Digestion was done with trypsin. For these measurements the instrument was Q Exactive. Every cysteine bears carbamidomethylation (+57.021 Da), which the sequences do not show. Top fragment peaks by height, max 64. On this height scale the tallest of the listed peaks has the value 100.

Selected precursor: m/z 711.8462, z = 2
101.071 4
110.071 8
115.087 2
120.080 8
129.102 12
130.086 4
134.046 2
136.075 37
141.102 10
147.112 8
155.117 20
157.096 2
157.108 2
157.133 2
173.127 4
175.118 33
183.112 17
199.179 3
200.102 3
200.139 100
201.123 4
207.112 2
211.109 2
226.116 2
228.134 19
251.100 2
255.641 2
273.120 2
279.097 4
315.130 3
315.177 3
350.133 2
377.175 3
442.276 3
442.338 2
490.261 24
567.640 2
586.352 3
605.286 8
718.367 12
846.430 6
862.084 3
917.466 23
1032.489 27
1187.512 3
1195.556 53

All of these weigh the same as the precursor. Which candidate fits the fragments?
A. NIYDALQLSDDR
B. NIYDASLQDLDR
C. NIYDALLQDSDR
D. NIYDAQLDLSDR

Option D, NIYDAQLDLSDR. Ion matches (b and y): 7 for A, 6 for B, 7 for C and 10 for D.

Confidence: 99%
Fragment ions: 175.118 y1+, 377.175 y3+, 490.261 y4+, 605.286 y5+, 718.367 y6+, 846.430 y7+, 917.466 y8+, 1032.489 y9+, 1195.556 y10+, 228.134 b2+, 157.108 y1-H2O+, 273.120 y2-NH3+, 211.109 b2-NH3+, 200.139 a2+, 173.127 int LS-CO, 183.112 int LS-H2O, 200.102 int AQ, 201.123 int LS, 251.100 int YD-CO, 279.097 int YD, 315.130 int DAQ, 350.133 int YDA, 101.071 Imm-Q, 136.075 Imm-Y